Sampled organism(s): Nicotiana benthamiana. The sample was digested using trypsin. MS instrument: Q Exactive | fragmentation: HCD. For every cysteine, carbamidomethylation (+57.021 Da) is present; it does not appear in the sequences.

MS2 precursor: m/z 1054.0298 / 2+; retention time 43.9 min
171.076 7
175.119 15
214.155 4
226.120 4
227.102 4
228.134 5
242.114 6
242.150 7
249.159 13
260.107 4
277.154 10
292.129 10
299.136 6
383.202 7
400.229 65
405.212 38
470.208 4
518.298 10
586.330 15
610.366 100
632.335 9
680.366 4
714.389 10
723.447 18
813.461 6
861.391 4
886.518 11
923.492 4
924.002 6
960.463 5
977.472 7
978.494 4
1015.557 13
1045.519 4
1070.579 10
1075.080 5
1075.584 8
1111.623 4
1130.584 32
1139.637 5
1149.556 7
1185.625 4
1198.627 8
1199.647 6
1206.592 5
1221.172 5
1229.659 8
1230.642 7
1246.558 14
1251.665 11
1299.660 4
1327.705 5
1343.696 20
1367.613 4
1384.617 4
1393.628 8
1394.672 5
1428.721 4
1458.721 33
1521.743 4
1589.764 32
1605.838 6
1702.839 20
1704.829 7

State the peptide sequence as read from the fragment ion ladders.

Precursor m/z 1054.0298 at 2+ works out to 2106.045 Da neutral mass.

The y series is read from the C-terminus and starts from water plus a proton (19.018):
y1 175.119: +156.101 = R
y3 400.229: +225.110 = a gap that fits P + Q (order open)
y5 610.366: +210.137 = a gap that fits L/I + P (order open)
y6 723.447: +113.081 = L/I
y7 886.518: +163.071 = Y
y8 1015.557: +129.039 = E
y9 1130.584: +115.027 = D
y10 1229.659: +99.075 = V
y11 1343.696: +114.037 = N
y12 1458.721: +115.025 = D
y13 1589.764: +131.043 = M
y14 1702.839: +113.075 = L/I
Beyond the last y ion, up to the whole peptide (MH+): 404.21 = a gap, left open

We read the b series from the N-terminus, starting from a proton (1.007):
b2 277.154: +276.147 = a gap that fits L/I + Y (order open)
b3 405.212: +128.058 = Q
b4 518.298: +113.086 = L/I
b? 977.472: +459.174 = a gap, left open
b? 1384.617: +407.145 = a gap, left open

So far the sequence reads <gap 276.147>QLMDNVDEYL<gap 210.137><gap 225.110>R, with masses in place of the unread parts. Each L may be isoleucine.

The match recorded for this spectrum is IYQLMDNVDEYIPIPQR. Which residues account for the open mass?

276.147 = IY (calculated 276.147)
210.137 = PI (calculated 210.137)
225.110 = PQ (calculated 225.111)
Calculated mass 2106.046 Da; observed 2106.045 Da.

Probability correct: 0.99
Labelled peaks:
m/z 175.119: y1
m/z 214.155: internal-QL-CO
m/z 226.120: internal-PQ
m/z 242.150: internal-QL
m/z 249.159: a2
m/z 277.154: b2
m/z 292.129: internal-YQ
m/z 383.202: y3-NH3
m/z 400.229: y3
m/z 405.212: b3
m/z 518.298: b4
m/z 610.366: y5
m/z 723.447: y6
m/z 886.518: y7
m/z 977.472: b8
m/z 1015.557: y8
m/z 1045.519: parent-NH3^2
m/z 1130.584: y9
m/z 1229.659: y10
m/z 1343.696: y11
m/z 1384.617: b11
m/z 1458.721: y12
m/z 1589.764: y13
m/z 1702.839: y14